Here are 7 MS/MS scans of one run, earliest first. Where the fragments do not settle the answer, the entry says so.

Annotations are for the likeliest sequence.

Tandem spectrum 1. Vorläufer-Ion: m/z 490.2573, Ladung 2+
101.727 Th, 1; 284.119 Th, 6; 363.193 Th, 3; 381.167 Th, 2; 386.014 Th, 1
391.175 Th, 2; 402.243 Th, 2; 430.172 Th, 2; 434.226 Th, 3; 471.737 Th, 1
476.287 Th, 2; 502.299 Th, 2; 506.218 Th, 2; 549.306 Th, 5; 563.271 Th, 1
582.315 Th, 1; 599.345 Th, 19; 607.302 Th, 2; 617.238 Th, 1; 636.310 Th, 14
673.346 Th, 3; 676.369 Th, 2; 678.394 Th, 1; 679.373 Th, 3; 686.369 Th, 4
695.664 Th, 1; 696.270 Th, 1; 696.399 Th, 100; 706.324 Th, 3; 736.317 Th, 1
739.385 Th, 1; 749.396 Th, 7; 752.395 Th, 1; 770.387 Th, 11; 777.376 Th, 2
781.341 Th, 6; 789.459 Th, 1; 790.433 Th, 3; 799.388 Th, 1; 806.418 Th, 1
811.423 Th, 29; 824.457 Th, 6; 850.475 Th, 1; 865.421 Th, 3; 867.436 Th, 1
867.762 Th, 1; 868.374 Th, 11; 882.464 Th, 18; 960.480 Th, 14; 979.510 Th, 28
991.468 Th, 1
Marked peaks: 284.119 is b3; 381.167 is b4; 502.299 is y4; 582.315 is y5-NH3; 599.345 is y5; 678.394 is y6-H2O; 679.373 is y6-NH3; 696.399 is y6; 706.324 is b7; 811.423 is y7; 865.421 is y8-NH3; 882.464 is y8; 979.510 is precursor
Assignment: PADPPVEVR
Assignment confidence: 0.99

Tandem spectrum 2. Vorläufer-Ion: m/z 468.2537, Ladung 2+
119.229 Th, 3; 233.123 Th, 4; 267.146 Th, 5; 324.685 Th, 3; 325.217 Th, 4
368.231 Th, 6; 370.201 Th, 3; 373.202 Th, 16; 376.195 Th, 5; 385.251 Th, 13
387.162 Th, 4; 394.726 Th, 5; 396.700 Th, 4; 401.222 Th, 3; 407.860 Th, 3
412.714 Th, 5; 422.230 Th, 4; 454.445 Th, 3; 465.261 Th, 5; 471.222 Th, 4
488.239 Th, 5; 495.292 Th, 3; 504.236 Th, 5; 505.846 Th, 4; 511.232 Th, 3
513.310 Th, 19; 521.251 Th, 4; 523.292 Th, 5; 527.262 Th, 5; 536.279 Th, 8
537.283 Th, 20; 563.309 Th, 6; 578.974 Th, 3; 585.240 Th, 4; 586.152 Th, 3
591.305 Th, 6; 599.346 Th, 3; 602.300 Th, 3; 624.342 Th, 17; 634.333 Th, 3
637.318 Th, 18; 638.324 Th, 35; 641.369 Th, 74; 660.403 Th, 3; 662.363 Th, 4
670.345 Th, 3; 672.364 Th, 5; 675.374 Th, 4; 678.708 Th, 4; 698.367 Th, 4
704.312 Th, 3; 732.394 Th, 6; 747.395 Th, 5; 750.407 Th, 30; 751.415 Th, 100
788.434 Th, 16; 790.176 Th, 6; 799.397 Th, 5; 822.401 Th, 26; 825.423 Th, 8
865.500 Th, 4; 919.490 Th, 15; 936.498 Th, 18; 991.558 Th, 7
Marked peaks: 267.146 is a2; 368.231 is y3-NH3; 385.251 is y3; 394.726 is y6^2; 513.310 is y4; 624.342 is y5-NH3; 641.369 is y5; 788.434 is y6
Assignment: FFQQPLR
Assignment confidence: 0.95

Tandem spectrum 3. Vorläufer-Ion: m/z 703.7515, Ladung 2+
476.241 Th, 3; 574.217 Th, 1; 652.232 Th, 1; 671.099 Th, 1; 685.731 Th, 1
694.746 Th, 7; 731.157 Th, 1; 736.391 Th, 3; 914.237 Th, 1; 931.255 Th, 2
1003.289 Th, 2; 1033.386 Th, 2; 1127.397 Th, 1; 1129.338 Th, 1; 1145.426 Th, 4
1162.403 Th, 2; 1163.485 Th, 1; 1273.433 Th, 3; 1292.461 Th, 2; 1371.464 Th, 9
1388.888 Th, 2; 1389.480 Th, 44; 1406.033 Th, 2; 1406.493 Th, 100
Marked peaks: 476.241 is y6; 671.099 is b5; 694.746 is precursor-H2O^2; 736.391 is y8; 931.255 is b7; 1033.386 is y10; 1162.403 is y11; 1273.433 is y12-H2O
Assignment: DEEEDFIAGSGGK with an iron(III) ion in place of three protons (+52.911 Da) (unlocalised)
Assignment confidence: 0.40

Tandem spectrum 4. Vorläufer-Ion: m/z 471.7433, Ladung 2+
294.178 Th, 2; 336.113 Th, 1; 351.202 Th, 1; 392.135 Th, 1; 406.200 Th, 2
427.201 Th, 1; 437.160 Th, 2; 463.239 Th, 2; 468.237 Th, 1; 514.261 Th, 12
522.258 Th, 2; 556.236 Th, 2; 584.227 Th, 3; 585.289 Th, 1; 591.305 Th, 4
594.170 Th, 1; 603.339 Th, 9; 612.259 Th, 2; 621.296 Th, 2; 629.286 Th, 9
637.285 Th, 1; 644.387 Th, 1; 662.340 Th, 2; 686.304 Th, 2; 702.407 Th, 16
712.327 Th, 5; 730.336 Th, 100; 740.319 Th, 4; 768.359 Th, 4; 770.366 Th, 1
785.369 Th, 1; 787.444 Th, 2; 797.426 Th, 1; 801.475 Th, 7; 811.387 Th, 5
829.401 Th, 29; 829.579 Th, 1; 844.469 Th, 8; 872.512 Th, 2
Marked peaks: 294.178 is y2; 336.113 is internal DYG; 351.202 is y3; 406.200 is y7-H2O^2; 437.160 is internal TDYG; 514.261 is y4; 612.259 is y5-NH3; 629.286 is y5; 712.327 is y6-H2O; 730.336 is y6; 811.387 is y7-H2O; 829.401 is y7
Assignment: LVTDYGFK
Assignment confidence: 0.99

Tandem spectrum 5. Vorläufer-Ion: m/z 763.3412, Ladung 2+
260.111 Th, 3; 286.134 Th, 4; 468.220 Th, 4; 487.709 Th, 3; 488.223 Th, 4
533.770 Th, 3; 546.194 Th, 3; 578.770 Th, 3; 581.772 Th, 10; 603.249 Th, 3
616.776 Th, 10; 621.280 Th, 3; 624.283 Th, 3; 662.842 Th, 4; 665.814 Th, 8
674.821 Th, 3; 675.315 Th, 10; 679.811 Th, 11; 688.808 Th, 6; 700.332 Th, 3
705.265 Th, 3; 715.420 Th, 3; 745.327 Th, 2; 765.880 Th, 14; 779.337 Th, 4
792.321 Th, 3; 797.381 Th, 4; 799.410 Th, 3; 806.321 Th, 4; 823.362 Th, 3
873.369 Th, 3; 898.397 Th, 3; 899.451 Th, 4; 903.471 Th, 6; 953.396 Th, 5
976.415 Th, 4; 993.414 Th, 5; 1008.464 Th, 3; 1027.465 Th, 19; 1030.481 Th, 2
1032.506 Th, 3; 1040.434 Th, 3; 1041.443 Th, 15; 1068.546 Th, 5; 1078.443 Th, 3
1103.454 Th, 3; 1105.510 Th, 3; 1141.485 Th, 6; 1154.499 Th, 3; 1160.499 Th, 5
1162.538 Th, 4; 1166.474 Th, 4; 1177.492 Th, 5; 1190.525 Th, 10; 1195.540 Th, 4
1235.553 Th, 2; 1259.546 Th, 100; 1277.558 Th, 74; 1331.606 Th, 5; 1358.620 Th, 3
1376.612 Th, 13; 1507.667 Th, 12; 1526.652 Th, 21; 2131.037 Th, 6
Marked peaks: 679.811 is b13-H2O^2; 688.808 is b13^2; 797.381 is b8; 953.396 is y8; 1027.465 is b10; 1040.434 is y9; 1141.485 is y10; 1162.538 is a11; 1190.525 is b11; 1259.546 is b12-H2O; 1277.558 is b12; 1358.620 is b13-H2O; 1376.612 is b13
Assignment: VGDLTSSHTEYSVM
Assignment confidence: 0.99

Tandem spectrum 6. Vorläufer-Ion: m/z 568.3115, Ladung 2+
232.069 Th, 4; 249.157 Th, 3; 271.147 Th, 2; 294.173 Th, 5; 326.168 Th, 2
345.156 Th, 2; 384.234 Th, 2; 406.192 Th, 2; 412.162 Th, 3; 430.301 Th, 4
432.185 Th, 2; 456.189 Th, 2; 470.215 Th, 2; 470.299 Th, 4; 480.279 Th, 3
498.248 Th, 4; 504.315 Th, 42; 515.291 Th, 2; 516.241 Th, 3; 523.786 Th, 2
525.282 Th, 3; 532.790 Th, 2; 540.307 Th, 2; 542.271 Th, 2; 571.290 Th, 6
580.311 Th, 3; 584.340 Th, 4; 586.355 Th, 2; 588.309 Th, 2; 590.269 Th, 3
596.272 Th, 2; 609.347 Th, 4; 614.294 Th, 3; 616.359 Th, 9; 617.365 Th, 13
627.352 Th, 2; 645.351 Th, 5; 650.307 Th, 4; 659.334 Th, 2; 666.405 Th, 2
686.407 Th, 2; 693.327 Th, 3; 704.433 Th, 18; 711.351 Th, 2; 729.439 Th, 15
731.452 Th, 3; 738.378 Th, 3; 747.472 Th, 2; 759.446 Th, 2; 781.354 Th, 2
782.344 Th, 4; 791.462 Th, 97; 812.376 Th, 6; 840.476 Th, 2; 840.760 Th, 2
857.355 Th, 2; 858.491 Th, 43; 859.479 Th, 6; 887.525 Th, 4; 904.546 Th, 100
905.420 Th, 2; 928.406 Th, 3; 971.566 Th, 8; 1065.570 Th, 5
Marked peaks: 345.156 is b3; 432.185 is b4; 504.315 is y4; 523.786 is y9-H2O^2; 532.790 is y9^2; 614.294 is b6-H2O; 704.433 is y6; 711.351 is b7-H2O; 791.462 is y7; 887.525 is y8-NH3; 904.546 is y8
Assignment: AC(cam)LSSIPIFK
Assignment confidence: 0.99

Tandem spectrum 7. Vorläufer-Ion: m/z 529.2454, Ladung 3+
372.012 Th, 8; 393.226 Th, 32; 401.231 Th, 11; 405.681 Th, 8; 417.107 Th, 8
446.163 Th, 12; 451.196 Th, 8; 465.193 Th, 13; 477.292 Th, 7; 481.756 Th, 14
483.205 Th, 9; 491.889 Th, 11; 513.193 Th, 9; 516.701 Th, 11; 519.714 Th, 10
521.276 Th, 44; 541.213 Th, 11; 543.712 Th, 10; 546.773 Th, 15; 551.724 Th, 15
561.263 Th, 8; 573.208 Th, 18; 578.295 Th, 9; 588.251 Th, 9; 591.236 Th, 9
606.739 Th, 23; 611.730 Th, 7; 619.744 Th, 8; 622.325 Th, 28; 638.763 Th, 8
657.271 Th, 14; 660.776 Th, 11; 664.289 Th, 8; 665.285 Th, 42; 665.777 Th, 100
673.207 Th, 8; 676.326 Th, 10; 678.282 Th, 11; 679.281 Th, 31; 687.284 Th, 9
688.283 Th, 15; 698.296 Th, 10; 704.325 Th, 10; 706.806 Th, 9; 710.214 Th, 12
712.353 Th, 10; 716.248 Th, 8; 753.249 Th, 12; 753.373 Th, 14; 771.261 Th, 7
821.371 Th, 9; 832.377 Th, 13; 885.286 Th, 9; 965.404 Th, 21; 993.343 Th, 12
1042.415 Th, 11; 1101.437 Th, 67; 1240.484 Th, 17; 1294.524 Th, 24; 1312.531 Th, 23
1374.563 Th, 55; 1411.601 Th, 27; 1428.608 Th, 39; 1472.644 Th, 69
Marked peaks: 393.226 is y3; 521.276 is y4; 546.773 is y9^2; 591.236 is b5; 622.325 is y5; 676.326 is a6; 678.282 is y11-H2O^2; 687.284 is y11^2; 704.325 is b6; 753.373 is y6; 1411.601 is b12; 1472.644 is y12
Assignment: IVVEPLEMTQAFR + an iron(III) ion in place of three protons (+52.911 Da) (site open)
Assignment confidence: 0.90

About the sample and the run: The sample under study is from Periconia digitata. The digesting enzyme was trypsin. Instrument: timsTOF Pro.